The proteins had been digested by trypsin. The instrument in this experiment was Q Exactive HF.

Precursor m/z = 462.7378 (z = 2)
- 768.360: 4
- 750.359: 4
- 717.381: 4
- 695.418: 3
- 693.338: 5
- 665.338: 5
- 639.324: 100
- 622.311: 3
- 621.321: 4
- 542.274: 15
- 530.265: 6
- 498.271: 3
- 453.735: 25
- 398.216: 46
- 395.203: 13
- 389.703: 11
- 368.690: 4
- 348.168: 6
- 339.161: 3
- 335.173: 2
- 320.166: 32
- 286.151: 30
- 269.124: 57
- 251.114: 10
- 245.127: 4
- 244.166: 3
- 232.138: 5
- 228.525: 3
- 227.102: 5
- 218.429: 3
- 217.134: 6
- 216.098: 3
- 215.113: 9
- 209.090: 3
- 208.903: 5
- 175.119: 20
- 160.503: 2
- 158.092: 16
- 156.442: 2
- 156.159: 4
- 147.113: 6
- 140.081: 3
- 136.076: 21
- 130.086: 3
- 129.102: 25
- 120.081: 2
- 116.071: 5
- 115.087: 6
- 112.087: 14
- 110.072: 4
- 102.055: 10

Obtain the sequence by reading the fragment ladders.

Precursor at m/z 462.7378 and 2+, hence neutral mass 923.461 Da.

y ions: C-terminus first, starting mass water plus a proton (19.018):
y1 175.119: +156.101 = R
y2 232.138: +57.019 = G
y3 395.203: +163.065 = Y
y4 542.274: +147.071 = F
y5 639.324: +97.050 = P
Delta mass, final y ion to intact peptide (MH+): 285.14 = perhaps E + R, or V + W (order unknown)

We read the b series from the N-terminus, starting from a proton (1.007):
b2 286.151: +285.144 = perhaps E + R, or V + W (order unknown)
b? 693.338: +407.187 = an open gap
b? 750.359: +57.021 = G
Gap between the last b ion and the whole peptide (MH+, less water): 156.10 = R

These singly charged ions give only part of the sequence: [gap 285.144]PFYGR.

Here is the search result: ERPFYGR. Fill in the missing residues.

285.144: ER, 285.144 by calculation
Calculated mass 923.461 Da; observed 923.461 Da.

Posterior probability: 0.99
Matched peaks: 102.055 is a1+, 112.087 is imm R-NH3, 120.081 is imm F, 136.076 is imm Y, 158.092 is y1-NH3+, 175.119 is y1+, 215.113 is y2-NH3+, 217.134 is internal PF-CO, 232.138 is y2+, 245.127 is internal PF, 269.124 is b2-NH3+, 286.151 is b2+, 320.166 is y5++, 389.703 is y6-NH3++, 395.203 is y3+, 398.216 is y6++, 453.735 is precursor-H2O++, 542.274 is y4+, 639.324 is y5+, 665.338 is a5+, 693.338 is b5+, 750.359 is b6+